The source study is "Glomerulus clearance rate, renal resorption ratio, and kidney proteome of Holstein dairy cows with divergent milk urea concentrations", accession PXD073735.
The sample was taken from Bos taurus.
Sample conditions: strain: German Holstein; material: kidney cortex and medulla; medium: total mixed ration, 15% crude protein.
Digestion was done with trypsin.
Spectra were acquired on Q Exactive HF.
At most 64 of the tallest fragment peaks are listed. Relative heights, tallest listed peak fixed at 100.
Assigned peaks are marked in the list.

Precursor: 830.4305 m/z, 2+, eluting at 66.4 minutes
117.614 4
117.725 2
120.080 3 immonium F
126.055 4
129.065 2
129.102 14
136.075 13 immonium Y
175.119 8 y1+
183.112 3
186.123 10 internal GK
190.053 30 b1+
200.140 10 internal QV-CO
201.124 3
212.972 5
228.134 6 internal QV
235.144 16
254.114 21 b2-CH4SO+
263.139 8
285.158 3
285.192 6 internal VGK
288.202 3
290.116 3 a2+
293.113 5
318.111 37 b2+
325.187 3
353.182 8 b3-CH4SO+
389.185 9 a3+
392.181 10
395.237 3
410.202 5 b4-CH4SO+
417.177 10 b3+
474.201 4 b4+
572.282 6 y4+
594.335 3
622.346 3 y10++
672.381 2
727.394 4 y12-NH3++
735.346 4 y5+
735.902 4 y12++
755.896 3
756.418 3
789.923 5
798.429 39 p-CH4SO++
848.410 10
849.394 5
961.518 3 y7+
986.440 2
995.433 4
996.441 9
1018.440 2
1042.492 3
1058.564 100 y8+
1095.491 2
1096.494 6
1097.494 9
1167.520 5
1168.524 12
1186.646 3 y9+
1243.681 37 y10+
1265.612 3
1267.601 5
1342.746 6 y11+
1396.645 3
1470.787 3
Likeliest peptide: [Acetyl]-M[Oxidation]QVGKPILYSYFR
Confidence in the match: secure
Molecular formula: C78H118N18O20S | Calculated mass: 1658.8490 Da | Intensity explained: 67% | Bond coverage: 9 of 12 | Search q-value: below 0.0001 | From protein: maleylacetoacetate isomerase (GSTZ1, A0A3Q1MF01) | Position in protein: 1-13 | Protein's organism: Bos taurus | Neutral mass: 1658.846 Da